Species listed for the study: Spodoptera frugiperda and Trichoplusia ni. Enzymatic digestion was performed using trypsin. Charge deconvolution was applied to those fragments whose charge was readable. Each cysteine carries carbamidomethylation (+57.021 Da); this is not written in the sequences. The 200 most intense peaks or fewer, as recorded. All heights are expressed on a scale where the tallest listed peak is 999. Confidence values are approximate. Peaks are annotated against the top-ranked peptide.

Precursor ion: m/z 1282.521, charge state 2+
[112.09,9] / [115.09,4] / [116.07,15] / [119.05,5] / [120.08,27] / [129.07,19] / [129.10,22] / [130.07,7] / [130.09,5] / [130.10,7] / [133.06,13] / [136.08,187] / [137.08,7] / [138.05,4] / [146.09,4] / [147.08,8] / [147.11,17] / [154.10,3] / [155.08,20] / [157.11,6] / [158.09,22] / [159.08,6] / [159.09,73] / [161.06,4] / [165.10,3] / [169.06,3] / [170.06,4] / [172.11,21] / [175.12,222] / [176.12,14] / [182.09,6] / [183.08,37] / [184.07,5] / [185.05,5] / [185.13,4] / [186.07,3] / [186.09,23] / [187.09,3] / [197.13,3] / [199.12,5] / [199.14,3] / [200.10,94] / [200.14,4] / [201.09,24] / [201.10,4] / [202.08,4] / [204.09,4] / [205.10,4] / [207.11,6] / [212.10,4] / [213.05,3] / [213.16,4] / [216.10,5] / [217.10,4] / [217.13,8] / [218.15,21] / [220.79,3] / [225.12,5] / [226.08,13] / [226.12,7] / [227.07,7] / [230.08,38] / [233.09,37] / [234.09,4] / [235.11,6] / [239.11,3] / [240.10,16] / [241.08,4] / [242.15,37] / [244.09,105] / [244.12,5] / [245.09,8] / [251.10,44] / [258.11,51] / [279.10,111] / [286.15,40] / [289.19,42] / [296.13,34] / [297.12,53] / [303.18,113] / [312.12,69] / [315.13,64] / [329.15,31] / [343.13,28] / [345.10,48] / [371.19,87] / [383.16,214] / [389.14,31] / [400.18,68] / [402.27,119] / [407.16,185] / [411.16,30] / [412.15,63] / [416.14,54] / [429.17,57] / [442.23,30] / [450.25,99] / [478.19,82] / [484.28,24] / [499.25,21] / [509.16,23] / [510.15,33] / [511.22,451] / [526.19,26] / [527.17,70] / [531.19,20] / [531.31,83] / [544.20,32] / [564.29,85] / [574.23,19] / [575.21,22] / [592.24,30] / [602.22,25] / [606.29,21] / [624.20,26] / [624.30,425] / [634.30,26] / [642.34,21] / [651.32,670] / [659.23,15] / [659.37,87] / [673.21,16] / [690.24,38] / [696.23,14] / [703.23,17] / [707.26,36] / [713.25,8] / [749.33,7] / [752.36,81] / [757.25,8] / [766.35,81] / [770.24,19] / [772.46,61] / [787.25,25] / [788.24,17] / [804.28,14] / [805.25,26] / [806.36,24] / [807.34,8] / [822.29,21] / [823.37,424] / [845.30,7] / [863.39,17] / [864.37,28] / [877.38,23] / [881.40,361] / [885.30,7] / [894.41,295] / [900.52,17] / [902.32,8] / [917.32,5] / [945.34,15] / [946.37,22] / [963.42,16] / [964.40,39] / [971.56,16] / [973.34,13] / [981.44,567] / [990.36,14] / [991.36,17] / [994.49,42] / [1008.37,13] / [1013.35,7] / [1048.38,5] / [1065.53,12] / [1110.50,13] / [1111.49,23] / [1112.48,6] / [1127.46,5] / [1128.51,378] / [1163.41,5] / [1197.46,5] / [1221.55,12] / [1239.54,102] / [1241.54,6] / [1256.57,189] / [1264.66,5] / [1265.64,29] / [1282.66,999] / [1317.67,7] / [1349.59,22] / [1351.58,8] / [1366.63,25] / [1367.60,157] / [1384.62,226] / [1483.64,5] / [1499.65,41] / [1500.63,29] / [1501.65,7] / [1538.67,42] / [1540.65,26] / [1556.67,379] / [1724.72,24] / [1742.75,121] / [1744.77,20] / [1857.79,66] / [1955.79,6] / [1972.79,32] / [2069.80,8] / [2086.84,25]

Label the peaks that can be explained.
175.12  y1+
303.18  y2+
450.25  y3+
564.29  y4+
651.32  y5+
766.35  y6+
823.37  y7+
894.41  y8+
981.44  y9+
1128.51  y10+
1256.57  y11+
1384.62  y12+
1499.65  y13+
1556.67  y14+
1742.75  y15+
1857.79  y16+
1972.79  y17+
2086.84  y18+
279.10  b2+
407.16  b3+
478.19  b4+
592.24  b5+
707.26  b6+
822.29  b7+
1008.37  b8+
157.11  y1-H2O+
158.09  y1-NH3+
286.15  y2-NH3+
634.30  y5-NH3+
749.33  y6-NH3+
877.38  y8-NH3+
963.42  y9-H2O+
1110.50  y10-H2O+
1239.54  y11-NH3+
1367.60  y12-NH3+
1538.67  y14-H2O+
1955.79  y17-NH3+
389.14  b3-H2O+
574.23  b5-H2O+
575.21  b5-NH3+
690.24  b6-NH3+
804.28  b7-H2O+
990.36  b8-H2O+
251.10  a2+
129.07  int(AG)
159.08  int(SA)
172.11  int(QA-CO)
184.07  int(SN-H2O)
186.09  int(AN)
200.10  int(QA)
202.08  int(SN)
207.11  int(FS-CO)
216.10  int(SAG)
217.10  int(FS-H2O)
230.08  int(ND)
235.11  int(FS)
244.09  int(DQ)
315.13  int(DQA)
345.10  int(NDD)
416.14  int(ANDD)
429.17  int(DQAN)
531.19  int(NDDW)
112.09  Imm-R-NH3
120.08  Imm-F
136.08  Imm-Y
159.09  Imm-W
137.08  Imm-Y 13C
176.12  y1+ 13C
201.10  int(QA) 13C
245.09  int(DQ) 13C
991.36  b8-H2O+ 13C

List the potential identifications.
YDQANDDWGDQQFSAGDSNFQR (confidence 99%)